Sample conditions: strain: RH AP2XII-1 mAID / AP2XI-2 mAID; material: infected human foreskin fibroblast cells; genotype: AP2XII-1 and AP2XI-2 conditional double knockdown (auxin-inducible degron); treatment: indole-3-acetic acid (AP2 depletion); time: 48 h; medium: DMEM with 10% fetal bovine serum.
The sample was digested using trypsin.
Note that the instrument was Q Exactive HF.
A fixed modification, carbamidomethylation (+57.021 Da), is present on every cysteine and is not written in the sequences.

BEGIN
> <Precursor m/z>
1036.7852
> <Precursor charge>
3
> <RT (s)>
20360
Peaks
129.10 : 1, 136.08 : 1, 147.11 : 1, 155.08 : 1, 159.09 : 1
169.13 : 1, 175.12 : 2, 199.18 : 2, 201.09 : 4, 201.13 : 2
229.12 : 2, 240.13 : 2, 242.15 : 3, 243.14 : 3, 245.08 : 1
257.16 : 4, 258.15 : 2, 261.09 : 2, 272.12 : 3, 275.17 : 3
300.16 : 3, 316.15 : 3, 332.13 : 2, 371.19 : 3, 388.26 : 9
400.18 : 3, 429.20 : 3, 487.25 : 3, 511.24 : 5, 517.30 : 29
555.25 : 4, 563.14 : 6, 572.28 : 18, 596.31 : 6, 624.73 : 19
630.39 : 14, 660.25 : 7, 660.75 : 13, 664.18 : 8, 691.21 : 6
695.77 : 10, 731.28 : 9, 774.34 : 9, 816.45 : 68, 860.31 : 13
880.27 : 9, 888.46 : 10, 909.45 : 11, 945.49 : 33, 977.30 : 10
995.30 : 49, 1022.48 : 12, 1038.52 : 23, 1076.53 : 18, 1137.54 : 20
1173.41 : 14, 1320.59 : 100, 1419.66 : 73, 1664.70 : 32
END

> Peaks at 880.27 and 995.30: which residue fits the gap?
The spacing comes out at 115.03. That corresponds to aspartate (D), residue mass 115.03.

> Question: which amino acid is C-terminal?
Lysine, i.e. K.

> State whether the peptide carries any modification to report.
No, there is none to report.

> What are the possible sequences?
AEMTCDGDDPVGAAAEVVDEMEGEIELQK
Certainty: high, 99%

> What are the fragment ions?
1320.59: y11
1419.66: y12
816.45: y7
995.30: b9
945.49: y8
517.30: y4
1076.53: y9
1173.41: b11-18
630.39: y5
977.30: b9-18
880.27: b8
388.26: y3
201.09: b2
257.16: y2-18
272.12: AAE internal
429.20: EGEI internal
242.15: LQ internal
275.17: y2
300.16: AEV internal
243.14: EI internal
371.19: ELQ internal
258.15: y2-17
261.09: EM internal
229.12: EV internal
201.13: EV-28 internal
332.13: b3
245.08: DE internal
129.10: y1-18
147.11: y1

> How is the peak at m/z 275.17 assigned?
m/z 275.17 is labelled y2, which refers to the last 2 residues (QK), charge 1+.